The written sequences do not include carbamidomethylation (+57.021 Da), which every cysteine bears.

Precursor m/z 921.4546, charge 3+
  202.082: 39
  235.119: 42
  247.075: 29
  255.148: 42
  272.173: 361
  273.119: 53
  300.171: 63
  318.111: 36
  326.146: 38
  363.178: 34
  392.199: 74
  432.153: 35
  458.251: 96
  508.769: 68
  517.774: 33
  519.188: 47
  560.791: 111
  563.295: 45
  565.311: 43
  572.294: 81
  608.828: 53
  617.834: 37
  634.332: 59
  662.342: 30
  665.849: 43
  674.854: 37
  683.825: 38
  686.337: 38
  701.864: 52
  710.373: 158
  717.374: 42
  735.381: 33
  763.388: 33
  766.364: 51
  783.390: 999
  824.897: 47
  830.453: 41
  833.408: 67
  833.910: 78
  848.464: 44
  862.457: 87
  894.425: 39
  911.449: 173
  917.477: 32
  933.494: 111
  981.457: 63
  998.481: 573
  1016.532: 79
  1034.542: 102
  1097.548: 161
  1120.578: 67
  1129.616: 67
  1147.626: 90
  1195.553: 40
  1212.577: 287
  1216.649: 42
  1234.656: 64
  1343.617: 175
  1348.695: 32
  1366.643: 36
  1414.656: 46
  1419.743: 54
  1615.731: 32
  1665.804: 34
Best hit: WLPHQTVATLSNAMDVSQPNNWPR - 0.99
PTMs: none | Bonds covered: 19 of 23 | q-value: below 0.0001 | From protein: Threonine synthase (thrC, A0A6L9JS78) | Organism: Photorhabdus laumondii | Order not shown by the fragments: W1-L2, P3-Q5, P23-R24
Ions assigned: 783.390 [y6] | 998.481 [y8] | 272.173 [y2] | 1212.577 [y10] | 1343.617 [y11] | 911.449 [y7] | 1097.548 [y9] | 710.373 [b13++] | 933.494 [b8] | 1034.542 [b9] | 458.251 [y3] | 1147.626 [b10] | 862.457 [b7] | 572.294 [y4] | 1016.532 [b9-H2O] | 833.910 [b15++ isotope] | 392.199 [y6++] | 508.769 [b9-H2O++] | 833.408 [b15++] | 1129.616 [b10-H2O] | 1234.656 [b11] | 981.457 [y8-NH3] | 300.171 [b2] | 634.332 [internal PHQTVA] | 1419.743 [b13] | 273.119 [internal SNA] | 608.828 [b11-H2O++] | 701.864 [b13-NH3++] | 766.364 [y6-NH3] | 824.897 [b15-NH3++] | 1414.656 [y12] | 563.295 [internal PHQTV] | 565.311 [b10-H2O++] | 665.849 [b12-H2O++] | 235.119 [internal PH] | 1216.649 [b11-H2O] | 255.148 [y2-NH3] | 1195.553 [y10-NH3] | 202.082 [internal SN] | 894.425 [y7-NH3] | 326.146 [internal PNN] | 686.337 [y5] | 617.834 [b11++] | 674.854 [b12++] | 318.111 [internal AMD] | 432.153 [internal NAMD] | 1665.804 [b15] | 363.178 [internal PHQ] | 517.774 [b9++] | 763.388 [b6] | 1348.695 [b12] | 1615.731 [y14] | 662.342 [b5] | 247.075 [internal MD]

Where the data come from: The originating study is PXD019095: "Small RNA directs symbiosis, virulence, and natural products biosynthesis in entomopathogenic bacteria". The analysed material came from Photorhabdus laumondii. The enzyme used for digestion was trypsin. The peptides were measured on Q Exactive.